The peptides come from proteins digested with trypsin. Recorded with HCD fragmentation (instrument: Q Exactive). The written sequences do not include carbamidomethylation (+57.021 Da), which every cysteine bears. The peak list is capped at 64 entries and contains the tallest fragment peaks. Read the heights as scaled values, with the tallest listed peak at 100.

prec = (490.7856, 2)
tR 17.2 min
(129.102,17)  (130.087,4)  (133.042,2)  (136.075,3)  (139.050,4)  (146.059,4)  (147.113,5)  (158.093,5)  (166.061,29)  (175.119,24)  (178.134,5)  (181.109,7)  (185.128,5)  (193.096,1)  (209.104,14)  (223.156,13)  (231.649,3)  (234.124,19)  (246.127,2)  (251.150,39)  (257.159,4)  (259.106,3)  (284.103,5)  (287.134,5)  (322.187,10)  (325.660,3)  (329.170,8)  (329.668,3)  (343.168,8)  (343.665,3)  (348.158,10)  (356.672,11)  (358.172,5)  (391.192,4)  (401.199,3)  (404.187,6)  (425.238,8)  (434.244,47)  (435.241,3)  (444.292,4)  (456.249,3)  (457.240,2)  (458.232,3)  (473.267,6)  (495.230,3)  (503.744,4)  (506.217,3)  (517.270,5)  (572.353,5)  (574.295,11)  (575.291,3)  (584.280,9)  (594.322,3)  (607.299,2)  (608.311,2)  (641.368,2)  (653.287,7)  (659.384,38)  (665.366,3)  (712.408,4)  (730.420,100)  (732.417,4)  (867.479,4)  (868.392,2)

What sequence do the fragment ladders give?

In neutral form, the 2+ precursor at m/z 490.7856 has a mass of 979.557 Da.

y fragments, read from the C-terminus, starting with one water and one proton (19.018):
y1 175.119: +156.101 = R
y(n) 444.292: +269.173 = a gap that may be L/I + R (this step gives no order)
y(n) 572.353: +128.061 = Q
y(n) 659.384: +87.031 = S
y(n) 730.420: +71.036 = A
y(n) 867.479: +137.059 = H
MH+ exceeds the last y ion by 113.08, corresponding to L/I

The b series goes from the N-terminus, and its starting value is a proton (1.007):
b2 251.150: +250.143 = a gap that may be H + L/I (this step gives no order)
b3 322.187: +71.037 = A
b(n) 608.311: +286.124 = an unresolved gap
(MH+ - H2O) less the final b ion: 354.24 = an unresolved gap

From b 608.311, y 444.292 and the neutral mass: 71.03 = A
From b 608.311, y 175.119 and the neutral mass: 198.14 = tentatively V + V

These singly charged ions give only part of the sequence: LHASQA[198.14 Da]R. Leu and Ile weigh the same, so both are written L.

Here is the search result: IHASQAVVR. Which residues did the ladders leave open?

VV accounts for the 198.14 gap (calc. 198.137).
Total: 979.556 Da calculated, 979.557 Da from the precursor.

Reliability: 99%
Assigned peaks:
730.42,y7
434.24,y8++
251.15,b2
659.38,y6
175.12,y1
209.10,HA internal
223.16,a2
322.19,b3
425.24,y8-H2O++
181.11,HA-CO internal
572.35,y5
358.17,ASQA internal
158.09,y1-NH3
287.13,ASQ internal
444.29,y4
712.41,y7-H2O
867.48,y8
257.16,y2-NH3
641.37,y6-H2O
608.31,b6